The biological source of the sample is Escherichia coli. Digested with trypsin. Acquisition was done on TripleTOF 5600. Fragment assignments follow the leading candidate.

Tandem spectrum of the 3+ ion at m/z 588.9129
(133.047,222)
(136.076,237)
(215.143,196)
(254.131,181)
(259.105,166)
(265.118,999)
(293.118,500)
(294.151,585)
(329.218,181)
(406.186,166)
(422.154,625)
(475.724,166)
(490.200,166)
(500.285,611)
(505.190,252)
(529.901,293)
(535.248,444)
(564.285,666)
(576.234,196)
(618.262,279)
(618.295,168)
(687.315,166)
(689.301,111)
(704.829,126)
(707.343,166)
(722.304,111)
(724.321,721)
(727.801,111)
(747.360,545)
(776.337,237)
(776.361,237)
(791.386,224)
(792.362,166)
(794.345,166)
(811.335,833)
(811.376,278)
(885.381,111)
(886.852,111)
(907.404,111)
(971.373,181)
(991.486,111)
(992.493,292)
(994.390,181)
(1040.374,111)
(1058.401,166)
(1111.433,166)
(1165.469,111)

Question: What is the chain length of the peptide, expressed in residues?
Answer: 15 residues in total.

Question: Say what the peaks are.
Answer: 294.151 -> y(2) +M(ox)K; 254.131 -> y(4)(2+) +NV; 564.285 -> y(5) +G; 724.321 -> y(6) +C(cam); 811.335 -> y(7) +S; 971.373 -> y(8) +C(cam); 1058.401 -> y(9) +S; 293.118 -> b(2) +YE; 422.154 -> b(3) +E; 535.248 -> b(4) +I; 794.345 -> b(7) +TAS; 329.218 -> y(3)-CH4SO; 500.285 -> y(5)-CH4SO; 1111.433 -> y(10)-H2O; 727.801 -> y(13)-H2O(2+); 689.301 -> b(6)-H2O; 776.337 -> b(7)-H2O; 265.118 -> a(2); 136.076 -> immonium Y

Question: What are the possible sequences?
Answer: YEEITASC(cam)SC(cam)GNVM(ox)K
Match probability: 0.99

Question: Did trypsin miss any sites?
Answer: No.